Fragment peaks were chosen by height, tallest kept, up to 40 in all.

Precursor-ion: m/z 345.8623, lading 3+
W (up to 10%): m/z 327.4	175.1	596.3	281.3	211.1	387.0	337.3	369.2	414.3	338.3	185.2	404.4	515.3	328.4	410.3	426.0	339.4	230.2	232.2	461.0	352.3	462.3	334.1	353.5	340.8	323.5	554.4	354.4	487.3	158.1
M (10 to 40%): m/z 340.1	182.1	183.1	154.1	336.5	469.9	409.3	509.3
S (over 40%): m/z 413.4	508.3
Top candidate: PITQGGIHGR [very high]
Mods: none | Error: +2.8 ppm | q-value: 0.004 | Measured neutral mass: 1034.565 Da | Stretches of unproven order: T3-Q4
Annotation:
| m/z | ion |
|---|---|
| 175.1 | y1 |
| 211.1 | b2 |
| 232.2 | y2 |
| 340.1 | precursor-H2O+++ |
| 369.2 | y3 |
| 413.4 | y8++ |
| 469.9 | y9++ |
| 554.4 | b6 |
| 596.3 | y6 |

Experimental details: organism=Magallana gigas. Cleaved with trypsin. Low-resolution MS/MS; allow 0.5 m/z on fragment masses.